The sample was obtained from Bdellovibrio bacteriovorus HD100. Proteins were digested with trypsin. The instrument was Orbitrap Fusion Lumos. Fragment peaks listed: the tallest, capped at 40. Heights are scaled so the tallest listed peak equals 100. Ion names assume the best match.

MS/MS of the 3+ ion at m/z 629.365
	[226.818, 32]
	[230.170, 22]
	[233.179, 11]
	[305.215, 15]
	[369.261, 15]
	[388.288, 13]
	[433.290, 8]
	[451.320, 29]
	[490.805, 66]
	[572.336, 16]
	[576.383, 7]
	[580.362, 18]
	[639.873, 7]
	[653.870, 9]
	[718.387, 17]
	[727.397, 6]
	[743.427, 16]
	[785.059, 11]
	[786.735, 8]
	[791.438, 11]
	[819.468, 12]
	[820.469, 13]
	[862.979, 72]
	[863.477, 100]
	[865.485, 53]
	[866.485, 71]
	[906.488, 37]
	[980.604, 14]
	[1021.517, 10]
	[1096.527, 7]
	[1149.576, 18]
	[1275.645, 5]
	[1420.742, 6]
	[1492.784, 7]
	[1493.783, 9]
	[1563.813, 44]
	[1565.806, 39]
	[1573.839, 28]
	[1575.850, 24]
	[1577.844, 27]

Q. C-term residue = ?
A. Lysine [K].

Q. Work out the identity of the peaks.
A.
mz,ion
451.320,y1 +K[+304.2071]
580.362,y2 +E
743.427,y3 +Y
906.488,y4 +Y
1021.517,y5 +D
1149.576,y7 +GA
369.261,b1++ +[+304.2071]-K[+304.2071]
433.290,b3++ +GA
980.604,b4 +D
490.805,b4++
572.336,b5++ +Y
653.870,b6++ +Y
718.387,b7++ +E
305.215,cleaved tag

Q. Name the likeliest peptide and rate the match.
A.
1) [+304.2071]-K[+304.2071]GADYYEK[+304.2071], 0.99

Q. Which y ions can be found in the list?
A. y1, y2, y3, y4, y5 and y7.

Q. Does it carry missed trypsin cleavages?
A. Count: 1. Location: after K1.

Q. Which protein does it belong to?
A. Adventurous gliding motility protein U (B9G79_14345, A0A1Z3NB59), residues 220 to 227.